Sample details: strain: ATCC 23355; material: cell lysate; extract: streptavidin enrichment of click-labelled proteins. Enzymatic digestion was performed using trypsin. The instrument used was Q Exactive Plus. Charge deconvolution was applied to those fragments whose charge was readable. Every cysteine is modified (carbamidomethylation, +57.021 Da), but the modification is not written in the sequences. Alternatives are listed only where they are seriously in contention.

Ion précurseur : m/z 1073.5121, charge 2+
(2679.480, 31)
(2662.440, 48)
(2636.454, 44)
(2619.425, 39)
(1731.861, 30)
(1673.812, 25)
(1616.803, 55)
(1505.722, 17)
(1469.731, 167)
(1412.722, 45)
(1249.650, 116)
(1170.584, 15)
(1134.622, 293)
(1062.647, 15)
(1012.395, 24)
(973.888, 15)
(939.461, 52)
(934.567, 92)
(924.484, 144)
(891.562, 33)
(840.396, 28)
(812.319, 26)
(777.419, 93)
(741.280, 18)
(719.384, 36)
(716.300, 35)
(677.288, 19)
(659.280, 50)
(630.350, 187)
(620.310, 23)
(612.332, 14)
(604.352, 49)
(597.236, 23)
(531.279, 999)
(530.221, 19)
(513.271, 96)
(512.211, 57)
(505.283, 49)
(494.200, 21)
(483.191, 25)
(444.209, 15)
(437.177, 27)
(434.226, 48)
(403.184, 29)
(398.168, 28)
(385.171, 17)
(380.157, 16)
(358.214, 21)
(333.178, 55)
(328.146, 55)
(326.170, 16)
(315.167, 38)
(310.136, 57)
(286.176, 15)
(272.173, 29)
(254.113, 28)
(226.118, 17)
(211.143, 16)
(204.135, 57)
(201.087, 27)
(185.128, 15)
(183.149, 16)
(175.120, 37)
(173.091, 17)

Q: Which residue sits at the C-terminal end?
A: That is lysine (K).

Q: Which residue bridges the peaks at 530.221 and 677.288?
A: Gap 147.067: phenylalanine (F), residue mass 147.068.

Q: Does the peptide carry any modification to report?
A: Negative.

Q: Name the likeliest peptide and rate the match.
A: EAAGSGGFGYDPIFFVPTEGK
Conf.: secure, 99%

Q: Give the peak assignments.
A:
204.135: y2
333.178: y3
434.226: y4
531.279: y5
630.350: y6
777.419: y7
924.484: y8
1134.622: y10
1249.650: y11
1412.722: y12
1469.731: y13
1616.803: y14
1673.812: y15
201.087: b2
530.221: b7
677.288: b8
1012.395: b11
315.167: y3-H2O
513.271: y5-H2O
612.332: y6-H2O
254.113: b3-H2O
398.168: b5-H2O
512.211: b7-H2O
659.280: b8-H2O
716.300: b9-H2O
173.091: a2
183.149: int. PI-CO
211.143: int. PI
326.170: int. DPI
358.214: int. PIF
385.171: int. PTEG
483.191: int. FGYD
505.283: int. PIFF
604.352: int. PIFFV

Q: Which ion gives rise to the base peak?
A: m/z 531.279 represents y5, namely the last 5 residues (PTEGK), charge 1+.

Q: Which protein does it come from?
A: dITP/XTP pyrophosphatase (HWQ14_08945, A0A7H8UDB3), residues 147 to 167.

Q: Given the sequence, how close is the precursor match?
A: Calculated m/z 1073.5100 implies an error of +1.9 ppm.

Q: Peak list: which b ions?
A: b2, b7, b8 and b11.